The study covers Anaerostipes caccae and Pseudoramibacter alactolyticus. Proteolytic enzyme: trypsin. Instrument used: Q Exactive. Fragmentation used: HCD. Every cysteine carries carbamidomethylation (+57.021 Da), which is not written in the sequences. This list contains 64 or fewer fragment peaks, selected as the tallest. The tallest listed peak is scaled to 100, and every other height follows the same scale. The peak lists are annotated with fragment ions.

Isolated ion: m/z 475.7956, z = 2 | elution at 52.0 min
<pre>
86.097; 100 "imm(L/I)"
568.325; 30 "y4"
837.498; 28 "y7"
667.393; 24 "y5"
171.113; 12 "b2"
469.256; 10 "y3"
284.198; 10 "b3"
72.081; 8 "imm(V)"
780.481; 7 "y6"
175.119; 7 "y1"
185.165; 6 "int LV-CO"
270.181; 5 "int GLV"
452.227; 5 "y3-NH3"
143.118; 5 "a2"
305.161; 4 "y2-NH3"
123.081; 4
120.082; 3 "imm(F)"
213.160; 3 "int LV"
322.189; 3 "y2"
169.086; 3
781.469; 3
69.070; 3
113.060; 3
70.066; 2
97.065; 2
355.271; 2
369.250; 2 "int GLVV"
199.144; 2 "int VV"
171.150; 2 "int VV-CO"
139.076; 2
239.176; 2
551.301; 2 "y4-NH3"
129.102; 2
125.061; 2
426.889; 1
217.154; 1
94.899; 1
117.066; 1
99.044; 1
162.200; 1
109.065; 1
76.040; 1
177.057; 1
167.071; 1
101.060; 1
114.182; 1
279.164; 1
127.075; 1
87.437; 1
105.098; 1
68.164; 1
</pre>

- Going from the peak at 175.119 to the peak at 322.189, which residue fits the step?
  The separation is 147.070, consistent with phenylalanine (F) at residue mass 147.068.

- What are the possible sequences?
  IGLVVFFR
Confidence in the match: near certain

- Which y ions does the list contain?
  y1, y2, y3, y4, y5, y6 and y7.